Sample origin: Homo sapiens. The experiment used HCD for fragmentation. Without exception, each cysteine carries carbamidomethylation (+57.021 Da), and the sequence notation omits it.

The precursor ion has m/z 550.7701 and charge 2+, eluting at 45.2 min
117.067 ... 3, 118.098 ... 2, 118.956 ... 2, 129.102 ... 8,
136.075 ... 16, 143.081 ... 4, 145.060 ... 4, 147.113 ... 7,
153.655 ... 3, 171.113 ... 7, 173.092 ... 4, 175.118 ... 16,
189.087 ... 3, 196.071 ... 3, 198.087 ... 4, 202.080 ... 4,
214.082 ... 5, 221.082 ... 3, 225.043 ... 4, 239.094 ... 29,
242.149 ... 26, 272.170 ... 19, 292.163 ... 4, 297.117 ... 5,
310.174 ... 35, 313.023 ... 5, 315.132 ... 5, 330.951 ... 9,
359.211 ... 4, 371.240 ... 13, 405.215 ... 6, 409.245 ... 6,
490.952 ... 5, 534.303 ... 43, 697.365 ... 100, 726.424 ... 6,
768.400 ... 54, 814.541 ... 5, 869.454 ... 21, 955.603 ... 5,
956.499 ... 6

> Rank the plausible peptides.
* GSSTAYYVPR - very high, 99%

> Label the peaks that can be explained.
117.067	a2
136.075	immonium Y
145.060	b2
173.092	internal TA
175.118	y1
189.087	internal ST
214.082	b3-H2O
272.170	y2
315.132	b4-H2O
371.240	y3
534.303	y4
697.365	y5
768.400	y6
869.454	y7

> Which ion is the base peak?
The peak at m/z 697.365 belongs to y5, i.e. the last 5 residues (YYVPR), charge 1+.